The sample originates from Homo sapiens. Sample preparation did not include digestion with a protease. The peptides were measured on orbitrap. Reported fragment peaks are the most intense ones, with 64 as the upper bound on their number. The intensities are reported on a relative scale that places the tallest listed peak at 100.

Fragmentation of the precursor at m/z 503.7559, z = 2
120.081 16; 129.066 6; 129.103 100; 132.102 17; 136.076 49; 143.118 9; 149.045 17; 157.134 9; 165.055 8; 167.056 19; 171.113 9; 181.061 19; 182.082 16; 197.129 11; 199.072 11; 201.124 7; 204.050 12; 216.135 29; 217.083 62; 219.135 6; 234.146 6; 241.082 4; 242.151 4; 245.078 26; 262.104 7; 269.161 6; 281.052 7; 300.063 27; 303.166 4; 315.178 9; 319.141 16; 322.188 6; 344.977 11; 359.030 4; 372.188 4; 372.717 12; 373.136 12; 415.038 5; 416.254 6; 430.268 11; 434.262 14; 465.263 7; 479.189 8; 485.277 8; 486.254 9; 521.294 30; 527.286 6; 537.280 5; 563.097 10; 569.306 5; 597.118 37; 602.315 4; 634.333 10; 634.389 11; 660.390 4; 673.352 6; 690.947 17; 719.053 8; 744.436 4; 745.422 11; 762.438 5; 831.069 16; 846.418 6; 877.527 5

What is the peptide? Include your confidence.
{"DEQLSKSSL": "99%"}

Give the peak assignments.
132.102: y1
219.135: y2
434.262: y4
521.294: y5
762.438: y7
245.078: b2
373.136: b3
201.124: y2-H2O
416.254: y4-H2O
372.717: y7-H2O²⁺
217.083: a2
303.166: SKS internal

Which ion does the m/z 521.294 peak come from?
m/z 521.294 is due to y5, that is, the last 5 residues (SKSSL), charge 1+.